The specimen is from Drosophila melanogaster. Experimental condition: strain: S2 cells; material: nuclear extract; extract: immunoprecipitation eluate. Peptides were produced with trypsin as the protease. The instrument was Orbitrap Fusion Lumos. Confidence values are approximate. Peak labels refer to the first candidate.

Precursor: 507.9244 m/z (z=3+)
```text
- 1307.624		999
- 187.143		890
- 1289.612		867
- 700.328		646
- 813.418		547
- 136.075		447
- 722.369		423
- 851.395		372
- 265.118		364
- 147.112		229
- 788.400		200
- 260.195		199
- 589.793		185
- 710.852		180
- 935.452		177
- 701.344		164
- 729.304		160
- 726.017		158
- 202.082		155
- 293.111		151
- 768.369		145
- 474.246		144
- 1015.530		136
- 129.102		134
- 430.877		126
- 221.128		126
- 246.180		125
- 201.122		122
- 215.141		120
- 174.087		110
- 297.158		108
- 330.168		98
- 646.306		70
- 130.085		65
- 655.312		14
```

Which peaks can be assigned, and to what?
y1 147.112; y2 246.180; y6 788.400; y7 935.452; y9(2+) 589.793; y10 1307.624; y11(2+) 710.852; b2 215.141; y1-H2O 129.102; y1-NH3 130.085; y10-H2O 1289.612; a2 187.143

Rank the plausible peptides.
{"TLEDKFFEHEVK": 0.99}

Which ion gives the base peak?
The annotation at m/z 1307.624 is y10, which stands for the last 10 residues (EDKFFEHEVK), charge 1+.

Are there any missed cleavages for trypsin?
Yes; the enzyme missed 1, after K5.